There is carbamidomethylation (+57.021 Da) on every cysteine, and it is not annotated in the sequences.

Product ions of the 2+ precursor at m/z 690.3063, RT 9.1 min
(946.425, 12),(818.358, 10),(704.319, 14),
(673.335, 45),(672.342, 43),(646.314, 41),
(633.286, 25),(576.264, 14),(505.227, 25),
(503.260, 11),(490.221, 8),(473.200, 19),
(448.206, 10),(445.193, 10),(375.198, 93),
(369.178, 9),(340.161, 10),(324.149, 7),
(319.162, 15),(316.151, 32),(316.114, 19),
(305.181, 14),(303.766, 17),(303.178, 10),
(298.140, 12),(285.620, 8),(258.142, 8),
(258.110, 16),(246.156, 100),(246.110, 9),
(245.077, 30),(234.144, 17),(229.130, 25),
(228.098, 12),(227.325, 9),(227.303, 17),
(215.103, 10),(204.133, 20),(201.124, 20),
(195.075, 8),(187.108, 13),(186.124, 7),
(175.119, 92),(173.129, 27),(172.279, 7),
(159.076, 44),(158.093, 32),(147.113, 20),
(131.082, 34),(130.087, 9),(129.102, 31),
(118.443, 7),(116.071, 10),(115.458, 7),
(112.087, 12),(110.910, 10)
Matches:
- SASSTGANAGAGEDGK: 99%
Chemical formula: C52H86N18O26
Theoretical neutral mass: 1378.5961 Da
Precursor mass error: +1.4 ppm
Explained intensity: 30%
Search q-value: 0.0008
Protein match: LD30155p (lost, Q9VN21)
Location: 500-515
Species: Drosophila melanogaster
Residues whose order the peaks leave open: S1-A2, S4-T5, G6-A7
Ions assigned:
159.076: b2
131.082: a2
129.102: y1-H2O
633.286: y7
505.227: y5
204.133: y2
147.113: y1
473.200: b6-H2O
258.110: internal-AGE
319.162: y3
576.264: y6
704.319: y8
187.108: y2-NH3
946.425: y11
228.098: b3-H2O
818.358: y9
448.206: y4
130.087: y1-NH3
246.110: b3
186.124: y2-H2O

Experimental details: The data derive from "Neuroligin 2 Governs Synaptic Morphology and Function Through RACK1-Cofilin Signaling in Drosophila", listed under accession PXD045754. Sample source (organism): Drosophila melanogaster. Sample details: extract: affinity pull-down. Enzyme used for proteolysis: trypsin. Mass spectrometer Q Exactive, fragmentation HCD.